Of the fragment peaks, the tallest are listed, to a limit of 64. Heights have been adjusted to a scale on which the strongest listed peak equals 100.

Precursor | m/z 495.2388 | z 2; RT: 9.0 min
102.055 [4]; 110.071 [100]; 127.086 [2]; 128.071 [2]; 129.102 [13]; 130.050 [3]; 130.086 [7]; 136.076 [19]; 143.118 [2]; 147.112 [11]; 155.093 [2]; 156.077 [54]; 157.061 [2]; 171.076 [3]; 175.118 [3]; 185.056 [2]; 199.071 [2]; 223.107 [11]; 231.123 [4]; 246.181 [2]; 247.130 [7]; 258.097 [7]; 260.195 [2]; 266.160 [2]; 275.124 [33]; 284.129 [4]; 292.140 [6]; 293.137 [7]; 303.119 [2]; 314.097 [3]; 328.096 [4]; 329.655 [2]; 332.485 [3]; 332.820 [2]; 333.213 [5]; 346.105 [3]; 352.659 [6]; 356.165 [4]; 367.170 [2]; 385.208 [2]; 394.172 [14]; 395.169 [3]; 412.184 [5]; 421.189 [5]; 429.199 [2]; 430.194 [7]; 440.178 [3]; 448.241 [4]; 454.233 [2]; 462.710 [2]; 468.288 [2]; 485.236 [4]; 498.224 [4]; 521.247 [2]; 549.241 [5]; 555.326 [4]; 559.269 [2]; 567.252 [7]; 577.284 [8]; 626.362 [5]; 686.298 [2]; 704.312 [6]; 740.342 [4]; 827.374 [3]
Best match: ESM(ox)ASAHIK
How sure: secure, 99%
Mods: oxidation on M3 | Formula: C40H68N12O15S | Monoisotopic mass: 988.4648 Da | Error: -1.8 ppm | Cleavages seen: 5 of 8 | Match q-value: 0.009 | Measured neutral mass: 988.463 Da | Stretches of unproven order: E1-M3, A6-H7
Marked peaks: 102.055 a1 | 110.071 Imm-H | 129.102 y1-H2O | 130.086 y1-NH3 | 147.112 y1 | 199.071 b2-H2O | 260.195 y2 | 346.105 b3-H2O | 367.170 internal-ASAH | 468.288 y4 | 555.326 y5 | 626.362 y6

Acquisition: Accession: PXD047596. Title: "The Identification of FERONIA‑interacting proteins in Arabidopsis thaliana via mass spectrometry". The sample comes from Arabidopsis thaliana. Immunoprecipitated proteins on beads denatured in GdmCl, filter-aided trypsin digestion, C18 StageTip desalting; nanoLC C18 90 min gradient, Orbitrap data-dependent top-20 HCD MS/MS. Enzyme: trypsin. Tandem mass spectra were obtained on Q Exactive HF-X by means of HCD fragmentation.